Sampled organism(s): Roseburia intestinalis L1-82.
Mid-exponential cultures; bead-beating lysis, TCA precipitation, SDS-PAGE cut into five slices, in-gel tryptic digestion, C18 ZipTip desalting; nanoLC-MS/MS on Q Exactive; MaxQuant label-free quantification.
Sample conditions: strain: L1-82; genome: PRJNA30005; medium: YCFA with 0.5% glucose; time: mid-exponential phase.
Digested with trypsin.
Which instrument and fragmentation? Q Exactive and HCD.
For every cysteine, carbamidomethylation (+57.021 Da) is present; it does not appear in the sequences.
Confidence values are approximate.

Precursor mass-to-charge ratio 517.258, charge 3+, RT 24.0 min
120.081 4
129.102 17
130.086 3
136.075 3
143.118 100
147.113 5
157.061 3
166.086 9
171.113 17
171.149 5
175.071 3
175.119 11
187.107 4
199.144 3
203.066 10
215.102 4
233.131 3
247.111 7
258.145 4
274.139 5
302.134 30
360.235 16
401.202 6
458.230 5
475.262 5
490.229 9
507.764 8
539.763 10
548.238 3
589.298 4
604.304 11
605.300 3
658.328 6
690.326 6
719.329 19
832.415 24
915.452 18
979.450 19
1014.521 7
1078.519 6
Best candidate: GISDVVM[+15.9949]LDEDGKR 99%
Elemental formula: C63H108N18O25S | Intensity explained: 87% | Protein match: Acetolactate synthase small subunit (ilvN, C7GFH2) | Position in protein: 158-171 | Organism: Roseburia intestinalis | Precursor neutral mass: 1548.752 Da | Order not fixed by the main ion series: G1-I2, G12-K13
Annotation: 175.12 y1; 360.24 y3; 475.26 y4; 604.30 y5; 719.33 y6; 832.42 y7; 979.45 y8; 490.23 y8(2+); 1078.52 y9; 539.76 y9(2+); 589.30 y10(2+); 690.33 y12(2+); 171.11 b2; 258.15 b3; 458.23 y4-17; 915.45 y8-64; 1014.52 y9-64; 507.76 y9-64(2+); 658.33 y12-64(2+); 143.12 a2; 171.15 VV-28 internal; 175.07 SD-28 internal; 187.11 DV-28 internal; 199.14 VV internal; 203.07 SD internal; 215.10 DV internal; 247.11 VM[+15.9949] internal; 302.13 SDV internal; 401.20 SDVV internal